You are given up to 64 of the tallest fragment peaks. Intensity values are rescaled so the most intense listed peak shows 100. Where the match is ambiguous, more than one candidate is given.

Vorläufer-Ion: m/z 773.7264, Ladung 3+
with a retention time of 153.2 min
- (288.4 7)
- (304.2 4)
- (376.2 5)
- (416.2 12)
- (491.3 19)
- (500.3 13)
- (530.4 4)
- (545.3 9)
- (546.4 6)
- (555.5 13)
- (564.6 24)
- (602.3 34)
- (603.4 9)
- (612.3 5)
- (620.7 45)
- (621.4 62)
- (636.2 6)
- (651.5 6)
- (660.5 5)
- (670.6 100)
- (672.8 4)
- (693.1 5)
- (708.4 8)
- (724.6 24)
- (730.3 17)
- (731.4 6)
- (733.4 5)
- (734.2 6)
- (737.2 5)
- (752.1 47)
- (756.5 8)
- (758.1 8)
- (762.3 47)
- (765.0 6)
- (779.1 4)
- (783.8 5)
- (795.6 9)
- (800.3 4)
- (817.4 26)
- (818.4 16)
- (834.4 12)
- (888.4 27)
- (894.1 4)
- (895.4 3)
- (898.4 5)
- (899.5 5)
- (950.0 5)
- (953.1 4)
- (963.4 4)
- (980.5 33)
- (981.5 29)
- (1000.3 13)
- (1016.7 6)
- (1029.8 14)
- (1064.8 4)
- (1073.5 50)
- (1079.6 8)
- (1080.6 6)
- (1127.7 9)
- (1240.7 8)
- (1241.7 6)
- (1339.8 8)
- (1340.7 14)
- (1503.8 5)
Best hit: (+229.16)-MFQDFTQLVYSQGEQLR
Reliability: secure, 99%
Elemental formula: C101[13C]4H160N25[15N]O31S
Precursor mass error: +0.2 ppm
Share of listed intensity explained: 57%
Source protein: Syntaxin 5 (PAPYR_2339, A0ABQ8USI1)
Residues: 237-253
Organism: Paratrimastix pyriformis
Peak annotations:
- (288.4 7) [n/a]
- (304.2 4) [n/a]
- (376.2 5) [n/a]
- (416.2 12) [y3+]
- (491.3 19) [n/a]
- (500.3 13) [b6++]
- (530.4 4) [n/a]
- (545.3 9) [y4+]
- (546.4 6) [n/a]
- (555.5 13) [n/a]
- (564.6 24) [n/a]
- (602.3 34) [y5+]
- (603.4 9) [y5+ iso1]
- (612.3 5) [n/a]
- (620.7 45) [b8++]
- (621.4 62) [n/a]
- (636.2 6) [b3+]
- (651.5 6) [n/a]
- (660.5 5) [n/a]
- (670.6 100) [b9++]
- (672.8 4) [n/a]
- (693.1 5) [n/a]
- (708.4 8) [n/a]
- (724.6 24) [n/a]
- (730.3 17) [y6+]
- (731.4 6) [y6+ iso1]
- (733.4 5) [b4-H2O+]
- (734.2 6) [n/a]
- (737.2 5) [n/a]
- (752.1 47) [b10++]
- (756.5 8) [n/a]
- (758.1 8) [n/a]
- (762.3 47) [n/a]
- (765.0 6) [n/a]
- (779.1 4) [n/a]
- (783.8 5) [n/a]
- (795.6 9) [b11++]
- (800.3 4) [y7-NH3+]
- (817.4 26) [y7+]
- (818.4 16) [y7+ iso1]
- (834.4 12) [n/a]
- (888.4 27) [b13++]
- (894.1 4) [n/a]
- (895.4 3) [n/a]
- (898.4 5) [b5+]
- (899.5 5) [n/a]
- (950.0 5) [n/a]
- (953.1 4) [n/a]
- (963.4 4) [y8-NH3+]
- (980.5 33) [y8+]
- (981.5 29) [n/a]
- (1000.3 13) [n/a]
- (1016.7 6) [b15++]
- (1029.8 14) [n/a]
- (1064.8 4) [n/a]
- (1073.5 50) [b16++]
- (1079.6 8) [y9+]
- (1080.6 6) [y9+ iso1]
- (1127.7 9) [b7+]
- (1240.7 8) [b8+]
- (1241.7 6) [b8+ iso1]
- (1339.8 8) [b9+]
- (1340.7 14) [n/a]
- (1503.8 5) [n/a]

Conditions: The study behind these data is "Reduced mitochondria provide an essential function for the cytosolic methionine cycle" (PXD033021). The analysed material came from Paratrimastix pyriformis. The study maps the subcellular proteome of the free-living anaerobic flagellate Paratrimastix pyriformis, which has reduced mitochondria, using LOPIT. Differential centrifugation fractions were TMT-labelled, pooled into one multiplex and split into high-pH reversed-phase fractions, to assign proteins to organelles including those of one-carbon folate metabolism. Protease for the digest: trypsin. Spectra were recorded on Orbitrap Fusion using CID fragmentation. Fragment masses are of low resolution, good to about 0.5 m/z.